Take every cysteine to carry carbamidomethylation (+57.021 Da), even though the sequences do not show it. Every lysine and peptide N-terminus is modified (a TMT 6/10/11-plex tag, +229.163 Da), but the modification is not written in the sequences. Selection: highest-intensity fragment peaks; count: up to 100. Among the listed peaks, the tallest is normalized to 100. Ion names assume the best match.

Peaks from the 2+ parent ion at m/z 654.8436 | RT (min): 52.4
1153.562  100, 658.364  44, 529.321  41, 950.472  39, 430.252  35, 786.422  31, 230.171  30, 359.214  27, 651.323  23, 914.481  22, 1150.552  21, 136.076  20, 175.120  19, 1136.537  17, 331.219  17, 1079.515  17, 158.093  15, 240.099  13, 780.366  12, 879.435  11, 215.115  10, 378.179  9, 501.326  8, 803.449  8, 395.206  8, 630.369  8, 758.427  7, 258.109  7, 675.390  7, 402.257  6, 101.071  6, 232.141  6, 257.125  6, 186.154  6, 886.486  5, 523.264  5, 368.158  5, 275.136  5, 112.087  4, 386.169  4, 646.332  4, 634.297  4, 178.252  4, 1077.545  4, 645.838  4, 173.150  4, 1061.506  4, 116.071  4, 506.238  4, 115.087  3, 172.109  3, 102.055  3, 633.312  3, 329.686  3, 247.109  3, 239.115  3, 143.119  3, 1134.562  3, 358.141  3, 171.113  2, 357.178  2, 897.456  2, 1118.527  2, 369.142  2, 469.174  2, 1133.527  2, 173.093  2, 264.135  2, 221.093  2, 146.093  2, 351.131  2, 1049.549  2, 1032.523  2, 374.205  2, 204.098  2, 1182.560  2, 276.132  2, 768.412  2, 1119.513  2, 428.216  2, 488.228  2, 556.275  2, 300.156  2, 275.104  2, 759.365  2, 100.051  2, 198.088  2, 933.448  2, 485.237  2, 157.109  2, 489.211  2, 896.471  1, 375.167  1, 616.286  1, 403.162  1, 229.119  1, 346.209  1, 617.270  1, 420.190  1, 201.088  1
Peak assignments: y1 175.120; y2 232.141; y3 395.206; y4 523.264; y5 651.323; y6 780.366; y7 879.435; y8 950.472; b1 359.214; b2 430.252; b3 529.321; b4 658.364; b5 786.422; b6 914.481; b7 1077.545; b8 1134.562; y1-H2O 157.109; y1-NH3 158.093; y2-NH3 215.115; y3-NH3 378.179; y4-NH3 506.238; y5-NH3 634.297; y8-NH3 933.448; b5-H2O 768.412; b6-H2O 896.471; b6-NH3 897.456; a1 331.219; a2 402.257; a3 501.326; a4 630.369; a5 758.427; a6 886.486; a7 1049.549; parent-H2O^2 645.838; parent-NH3^2 646.332; internal AV-CO 143.119; internal AV 171.113; internal YG 221.093; internal VE 229.119; internal EQ-H2O 240.099; internal QQ 257.125; internal EQ 258.109; internal AVE 300.156; internal VEQ 357.178; internal EQQ-H2O 368.158; internal EQQ 386.169; internal QQY 420.190; internal AVEQ 428.216; internal VEQQ 485.237; Imm-Q 101.071; Imm-E 102.055; Imm-R-NH3 112.087; Imm-Y 136.076; tag ion 230.171
Interpretation: EAVEQQYGR
Assignment confidence: 0.99
Other contenders: none close
PTMs: only the fixed ones
Molecular formula: C53[13C]4H90N15[15N]O19
Theoretical neutral mass: 1307.6673 Da
Mass error: +4.1 ppm
Matched intensity: 68%
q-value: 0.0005
Source protein: Citryl-CoA lyase (Dhaf_3086, B8G048)
Measured neutral mass: 1307.673 Da
Peptide ends: one end was not made by the enzyme
Residues whose order the peaks leave open: none

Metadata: The specimen is from Desulfitobacterium hafniense DCB-2. Sample conditions: strain: DCB-2; material: cells; extract: OFF-Gel peptide fraction; fraction: 02. Proteolysis was carried out with trypsin. Instrument: Orbitrap Fusion Lumos (fragmentation by HCD).